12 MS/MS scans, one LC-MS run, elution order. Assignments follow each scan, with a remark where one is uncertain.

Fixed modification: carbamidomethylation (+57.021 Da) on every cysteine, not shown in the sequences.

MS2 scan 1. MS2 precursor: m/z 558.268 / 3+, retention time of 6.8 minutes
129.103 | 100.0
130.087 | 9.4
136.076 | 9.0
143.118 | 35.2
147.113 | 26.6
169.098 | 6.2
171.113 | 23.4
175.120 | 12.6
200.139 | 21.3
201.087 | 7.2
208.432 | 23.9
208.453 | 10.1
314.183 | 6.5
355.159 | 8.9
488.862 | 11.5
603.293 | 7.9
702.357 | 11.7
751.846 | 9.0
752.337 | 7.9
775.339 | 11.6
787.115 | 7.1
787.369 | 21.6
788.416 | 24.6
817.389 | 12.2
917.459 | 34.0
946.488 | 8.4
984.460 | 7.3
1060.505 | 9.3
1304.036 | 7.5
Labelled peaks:
a2	143.118
b2	171.113
y1	175.120
y6	702.357
y13++	751.846
y14++	787.369
y7	817.389
y9	1060.505
Match: VAAENQDKDGDQNLR
Estimated confidence: probable
Competing matches: -
Formula: C66H109N23O28; Calculated monoisotopic mass: 1671.7812 Da; Precursor neutral mass: 1671.782 Da

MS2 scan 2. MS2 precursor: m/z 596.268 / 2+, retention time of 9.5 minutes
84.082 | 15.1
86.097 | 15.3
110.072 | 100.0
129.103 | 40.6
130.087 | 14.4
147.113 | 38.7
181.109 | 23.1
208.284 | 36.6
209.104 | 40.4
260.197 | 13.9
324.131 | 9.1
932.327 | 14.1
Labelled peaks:
immonium K-NH3	84.082
immonium L/I	86.097
immonium H	110.072
y1-H2O	129.103
y1-NH3	130.087
y1	147.113
a2	181.109
b2	209.104
y2	260.197
b3	324.131
Match: HADYTNDDLK
Estimated confidence: probable
Competing matches: -
Formula: C50H74N14O20; Calculated monoisotopic mass: 1190.5204 Da; Precursor neutral mass: 1190.521 Da

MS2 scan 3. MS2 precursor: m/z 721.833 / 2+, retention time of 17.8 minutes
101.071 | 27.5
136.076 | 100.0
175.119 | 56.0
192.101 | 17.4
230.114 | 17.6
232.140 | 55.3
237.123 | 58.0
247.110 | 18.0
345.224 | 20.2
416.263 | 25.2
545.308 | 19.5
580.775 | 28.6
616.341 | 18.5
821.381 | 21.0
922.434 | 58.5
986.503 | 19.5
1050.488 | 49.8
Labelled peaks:
immonium Q	101.071
immonium Y	136.076
y1	175.119
int(TQ)	230.114
y2	232.140
a2	237.123
b2-H2O	247.110
y3	345.224
y4	416.263
y5	545.308
y10-H2O++	580.775
y7	821.381
y8	922.434
y9	1050.488
Match: YTQQTM(ox)EEALGR
Estimated confidence: secure
Competing matches: -
Formula: C59H95N17O23S; Calculated monoisotopic mass: 1441.6507 Da; Precursor neutral mass: 1441.651 Da

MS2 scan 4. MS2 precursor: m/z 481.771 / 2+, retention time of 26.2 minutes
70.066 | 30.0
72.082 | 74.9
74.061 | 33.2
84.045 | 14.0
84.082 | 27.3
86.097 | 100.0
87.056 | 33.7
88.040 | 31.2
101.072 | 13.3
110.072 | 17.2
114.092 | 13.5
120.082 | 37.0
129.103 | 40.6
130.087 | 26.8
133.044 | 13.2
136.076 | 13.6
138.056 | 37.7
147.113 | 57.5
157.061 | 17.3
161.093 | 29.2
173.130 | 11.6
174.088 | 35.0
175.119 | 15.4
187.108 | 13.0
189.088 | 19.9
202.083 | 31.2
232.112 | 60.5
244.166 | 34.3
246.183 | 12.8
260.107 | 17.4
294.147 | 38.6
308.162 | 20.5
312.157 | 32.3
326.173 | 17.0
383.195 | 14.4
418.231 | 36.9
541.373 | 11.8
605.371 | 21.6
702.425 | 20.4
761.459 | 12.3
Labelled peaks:
immonium V	72.082
immonium K-NH3	84.082
immonium L/I	86.097
a1	87.056
y1-H2O	129.103
y1-NH3	130.087
y1	147.113
a2	174.088
b2	202.083
y2	246.183
y5-CH4SO	541.373
y5	605.371
y7	761.459
Match: NSGVLM(ox)VVK
Estimated confidence: secure
Competing matches: -
Formula: C41H75N11O13S; Calculated monoisotopic mass: 961.5267 Da; Precursor neutral mass: 961.527 Da

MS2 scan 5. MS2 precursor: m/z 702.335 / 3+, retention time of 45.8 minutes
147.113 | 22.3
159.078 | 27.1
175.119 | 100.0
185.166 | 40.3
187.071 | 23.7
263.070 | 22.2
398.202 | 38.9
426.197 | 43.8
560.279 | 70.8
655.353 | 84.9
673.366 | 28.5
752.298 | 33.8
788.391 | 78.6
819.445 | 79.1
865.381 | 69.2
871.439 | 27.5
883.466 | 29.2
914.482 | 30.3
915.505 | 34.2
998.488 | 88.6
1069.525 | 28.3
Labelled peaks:
int(DA-CO)	159.078
y1	175.119
int(DA)	187.071
int(M(ox)D)	263.070
y4	560.279
b5	655.353
y5	673.366
y6	788.391
b7	883.466
b8	998.488
b9	1069.525
Match: RLQQELDDATM(ox)DLEQQR
Estimated confidence: secure
Competing matches: -
Formula: C84H141N27O34S; Calculated monoisotopic mass: 2103.9855 Da; Precursor neutral mass: 2103.983 Da

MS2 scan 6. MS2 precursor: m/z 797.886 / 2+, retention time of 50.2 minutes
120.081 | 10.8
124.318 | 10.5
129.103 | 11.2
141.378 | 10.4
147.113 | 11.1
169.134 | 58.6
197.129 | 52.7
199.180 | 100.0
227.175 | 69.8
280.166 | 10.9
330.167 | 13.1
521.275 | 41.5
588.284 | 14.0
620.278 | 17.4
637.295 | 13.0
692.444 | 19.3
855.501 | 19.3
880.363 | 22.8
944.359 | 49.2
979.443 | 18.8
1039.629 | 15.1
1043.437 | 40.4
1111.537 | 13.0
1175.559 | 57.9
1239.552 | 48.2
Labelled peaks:
int(PV-CO)	169.134
int(PV)	197.129
a2	199.180
b2	227.175
y10++	620.278
y5	637.295
y7-CH4SO	880.363
y7	944.359
y8	1043.437
y10-CH4SO	1175.559
y10	1239.552
Match: LLEPVVCM(ox)SDM(ox)LR
Estimated confidence: probable
Competing matches: -
Formula: C66H115N17O22S3; Calculated monoisotopic mass: 1593.7565 Da; Precursor neutral mass: 1593.757 Da

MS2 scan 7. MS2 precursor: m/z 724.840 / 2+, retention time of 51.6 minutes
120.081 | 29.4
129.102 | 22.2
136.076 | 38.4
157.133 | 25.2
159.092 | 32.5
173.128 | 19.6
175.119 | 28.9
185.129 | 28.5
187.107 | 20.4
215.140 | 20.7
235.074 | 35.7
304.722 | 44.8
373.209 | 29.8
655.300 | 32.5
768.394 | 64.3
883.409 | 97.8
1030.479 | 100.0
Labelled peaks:
immonium F	120.081
immonium Y	136.076
a2	157.133
y1	175.119
b2	185.129
int(LT)	215.140
int(SM(ox))	235.074
y5	655.300
y6	768.394
y7	883.409
y8	1030.479
Match: IASM(ox)FDLTSEYR
Estimated confidence: secure
Competing matches: -
Formula: C63H97N15O22S; Calculated monoisotopic mass: 1447.6653 Da; Precursor neutral mass: 1447.665 Da

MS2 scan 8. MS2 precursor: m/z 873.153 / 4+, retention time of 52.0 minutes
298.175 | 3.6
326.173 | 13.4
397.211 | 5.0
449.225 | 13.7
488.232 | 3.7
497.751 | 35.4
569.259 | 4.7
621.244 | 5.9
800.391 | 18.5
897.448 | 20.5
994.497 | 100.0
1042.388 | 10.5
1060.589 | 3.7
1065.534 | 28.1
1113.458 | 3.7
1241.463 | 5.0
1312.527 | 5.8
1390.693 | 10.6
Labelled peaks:
int(PEV)	326.173
int(PEVA)	397.211
y9++	449.225
y10++	497.751
b13++	621.244
y8	800.391
y9	897.448
y10	994.497
b10	1042.388
y11	1065.534
b14	1312.527
y14	1390.693
Match: AEDGGHDTCVAGAAGSGVTTLGDPEVAPPPAAAGEER
Estimated confidence: uncertain
Competing matches: -
Precursor neutral mass: 3488.583 Da

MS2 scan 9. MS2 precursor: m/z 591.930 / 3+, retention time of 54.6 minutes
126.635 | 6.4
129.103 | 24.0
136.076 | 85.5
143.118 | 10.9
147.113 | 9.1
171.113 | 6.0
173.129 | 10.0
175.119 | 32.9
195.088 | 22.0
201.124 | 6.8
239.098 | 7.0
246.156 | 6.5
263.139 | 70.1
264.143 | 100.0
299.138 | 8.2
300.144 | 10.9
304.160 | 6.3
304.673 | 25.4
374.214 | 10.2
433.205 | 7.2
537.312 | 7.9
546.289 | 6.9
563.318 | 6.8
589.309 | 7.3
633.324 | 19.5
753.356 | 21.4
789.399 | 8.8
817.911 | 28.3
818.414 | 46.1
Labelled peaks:
immonium Y	136.076
y1	175.119
y2	304.160
y3	433.205
y4	546.289
y5	633.324
Match: EWYYGVNNDSLEER
Estimated confidence: probable
Competing matches: -
Formula: C78H108N20O28; Calculated monoisotopic mass: 1772.7642 Da; Precursor neutral mass: 1772.768 Da

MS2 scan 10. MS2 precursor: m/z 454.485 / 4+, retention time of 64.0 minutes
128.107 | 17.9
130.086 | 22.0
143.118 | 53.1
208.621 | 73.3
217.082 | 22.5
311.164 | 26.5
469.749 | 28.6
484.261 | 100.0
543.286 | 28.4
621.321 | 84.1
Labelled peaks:
a2	143.118
int(TD)	217.082
y5++	311.164
y8++	469.749
y4	484.261
y9++	543.286
y5	621.321
Match: AVTTDELFGFIHHATR
Estimated confidence: probable
Competing matches: -
Formula: C82H123N23O24; Calculated monoisotopic mass: 1813.9111 Da; Precursor neutral mass: 1813.911 Da

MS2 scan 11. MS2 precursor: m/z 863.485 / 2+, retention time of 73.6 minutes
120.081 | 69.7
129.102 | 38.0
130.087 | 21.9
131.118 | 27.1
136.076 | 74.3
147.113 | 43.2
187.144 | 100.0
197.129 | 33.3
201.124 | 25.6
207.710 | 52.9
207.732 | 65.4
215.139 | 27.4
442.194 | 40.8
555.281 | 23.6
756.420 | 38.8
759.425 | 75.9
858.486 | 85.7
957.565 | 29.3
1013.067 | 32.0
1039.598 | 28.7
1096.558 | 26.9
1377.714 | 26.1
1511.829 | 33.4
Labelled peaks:
y1-H2O	129.102
y1-NH3	130.087
y1	147.113
a2	187.144
b2-H2O	197.129
b2	215.139
int(PSEQ)	442.194
int(PSEQL)	555.281
y14++	756.420
y7	759.425
y8	858.486
y9	957.565
y14	1511.829
Match: TIPSEQLVVGDIVEVK
Estimated confidence: probable
Competing matches: -
Formula: C77H132N18O26; Calculated monoisotopic mass: 1724.9560 Da; Precursor neutral mass: 1724.955 Da

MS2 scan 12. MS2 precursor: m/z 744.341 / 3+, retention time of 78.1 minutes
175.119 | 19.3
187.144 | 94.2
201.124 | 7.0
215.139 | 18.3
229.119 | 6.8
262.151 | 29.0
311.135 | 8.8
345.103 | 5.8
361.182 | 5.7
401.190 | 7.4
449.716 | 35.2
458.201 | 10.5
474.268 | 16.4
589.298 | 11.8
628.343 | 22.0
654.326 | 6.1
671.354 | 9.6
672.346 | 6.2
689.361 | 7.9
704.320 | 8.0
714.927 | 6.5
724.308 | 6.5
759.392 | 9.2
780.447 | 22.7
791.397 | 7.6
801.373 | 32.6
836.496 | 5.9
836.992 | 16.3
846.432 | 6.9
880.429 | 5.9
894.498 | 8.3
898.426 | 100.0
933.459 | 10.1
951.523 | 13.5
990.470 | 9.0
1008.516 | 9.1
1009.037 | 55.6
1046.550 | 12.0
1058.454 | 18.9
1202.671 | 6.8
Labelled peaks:
y1	175.119
int(LT-CO)	187.144
int(DL-CO)	201.124
int(LT)	215.139
int(DL)	229.119
b4-NH3	311.135
y3	361.182
y7++	401.190
y8++	449.716
b5-NH3	458.201
y4	474.268
y5	589.298
b7-H2O	671.354
b7	689.361
y6	704.320
y7	801.373
y8	898.426
y9	1058.454
Match: QAGAFLTYSSFCPPDDLADR
Estimated confidence: probable
Competing matches: -
Formula: C98H143N25O33S; Calculated monoisotopic mass: 2230.0001 Da; Precursor neutral mass: 2230.001 Da

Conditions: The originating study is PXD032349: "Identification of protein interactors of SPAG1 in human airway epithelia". The sample comes from Homo sapiens. Cleavage enzyme: trypsin. MS/MS on Q Exactive HF, fragmentation by HCD.